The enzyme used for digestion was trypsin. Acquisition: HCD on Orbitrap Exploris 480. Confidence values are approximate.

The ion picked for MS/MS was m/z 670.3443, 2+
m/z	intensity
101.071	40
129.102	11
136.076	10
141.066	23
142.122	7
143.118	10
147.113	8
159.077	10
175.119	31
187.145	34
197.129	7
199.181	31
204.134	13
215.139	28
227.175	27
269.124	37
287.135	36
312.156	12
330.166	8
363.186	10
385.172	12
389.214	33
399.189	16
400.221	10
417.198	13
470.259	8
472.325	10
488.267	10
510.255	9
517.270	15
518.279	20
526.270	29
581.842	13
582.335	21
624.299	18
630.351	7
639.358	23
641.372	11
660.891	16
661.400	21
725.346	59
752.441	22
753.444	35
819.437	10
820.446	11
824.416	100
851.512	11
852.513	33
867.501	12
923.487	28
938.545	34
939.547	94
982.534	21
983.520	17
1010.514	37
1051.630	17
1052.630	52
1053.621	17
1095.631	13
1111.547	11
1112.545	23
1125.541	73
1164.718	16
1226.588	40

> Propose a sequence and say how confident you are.
ITDSVVTNFSEK (confidence 0.99)

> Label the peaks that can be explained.
| m/z | ion |
|---|---|
| 129.102 | y1-H2O |
| 147.113 | y1 |
| 187.145 | a2 |
| 197.129 | b2-H2O |
| 215.139 | b2 |
| 312.156 | b3-H2O |
| 330.166 | b3 |
| 363.186 | y3 |
| 399.189 | b4-H2O |
| 417.198 | b4 |
| 510.255 | y4 |
| 624.299 | y5 |
| 725.346 | y6 |
| 824.416 | y7 |
| 923.487 | y8 |
| 1010.514 | y9 |
| 1125.541 | y10 |
| 1226.588 | y11 |
Likely co-fragmented peptide: GTQLSVLLHGQGK (2+, m/z 669.38): b2 159.077, y2 204.134, b3 287.135, y4 389.214, b4 400.221, y5 526.270, y6 639.358, y7 752.441, y8 851.512, y9 938.545, y10 1051.630